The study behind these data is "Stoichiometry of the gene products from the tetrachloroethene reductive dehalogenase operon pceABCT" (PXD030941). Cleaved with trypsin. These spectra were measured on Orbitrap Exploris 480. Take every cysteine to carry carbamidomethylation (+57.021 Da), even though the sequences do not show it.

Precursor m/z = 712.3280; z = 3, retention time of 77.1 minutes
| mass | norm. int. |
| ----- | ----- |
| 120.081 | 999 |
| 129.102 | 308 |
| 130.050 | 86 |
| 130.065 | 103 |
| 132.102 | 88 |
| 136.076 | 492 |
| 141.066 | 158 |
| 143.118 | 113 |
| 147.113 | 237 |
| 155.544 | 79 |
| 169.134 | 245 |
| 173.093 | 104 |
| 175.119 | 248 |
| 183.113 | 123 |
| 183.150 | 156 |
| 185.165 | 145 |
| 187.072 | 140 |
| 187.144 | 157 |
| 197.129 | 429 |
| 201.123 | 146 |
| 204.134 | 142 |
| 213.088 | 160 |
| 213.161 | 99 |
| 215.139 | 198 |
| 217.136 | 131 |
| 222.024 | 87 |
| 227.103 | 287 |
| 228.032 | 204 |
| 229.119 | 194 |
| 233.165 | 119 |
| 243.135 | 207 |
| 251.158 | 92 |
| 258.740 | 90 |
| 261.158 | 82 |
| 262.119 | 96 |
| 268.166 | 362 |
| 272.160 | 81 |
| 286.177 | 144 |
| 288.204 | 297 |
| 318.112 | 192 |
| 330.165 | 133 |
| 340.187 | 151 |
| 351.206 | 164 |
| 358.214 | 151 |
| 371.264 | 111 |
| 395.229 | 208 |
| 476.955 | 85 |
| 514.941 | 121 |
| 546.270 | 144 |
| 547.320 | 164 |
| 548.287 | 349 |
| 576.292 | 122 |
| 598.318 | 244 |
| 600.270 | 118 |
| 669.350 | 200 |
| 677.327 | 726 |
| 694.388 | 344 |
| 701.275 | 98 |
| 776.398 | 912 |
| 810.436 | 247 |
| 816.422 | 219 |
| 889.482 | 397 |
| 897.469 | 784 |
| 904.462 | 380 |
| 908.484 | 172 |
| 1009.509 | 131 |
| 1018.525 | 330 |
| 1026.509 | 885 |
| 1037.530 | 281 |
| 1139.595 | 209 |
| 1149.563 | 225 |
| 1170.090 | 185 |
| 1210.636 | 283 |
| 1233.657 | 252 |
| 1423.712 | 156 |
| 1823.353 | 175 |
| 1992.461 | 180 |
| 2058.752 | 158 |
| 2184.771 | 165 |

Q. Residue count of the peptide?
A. It has 18 residues.

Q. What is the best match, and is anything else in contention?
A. ADMVDDPELMELVEMEIR
Assignment confidence: firm
Lower-ranked matches: nothing close

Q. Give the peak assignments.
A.
175.119	y1
187.072	b2
288.204	y2
318.112	b3
330.165	y5-H2O^2
340.187	int. PEL
548.287	y4
600.270	int. PELME
677.327	y5
776.398	y6
889.482	y7
1018.525	y8
1149.563	y9

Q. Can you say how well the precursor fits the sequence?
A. Taking 712.3284 as the calculated m/z, the error equals -0.5 ppm.

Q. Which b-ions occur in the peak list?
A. b2 and b3.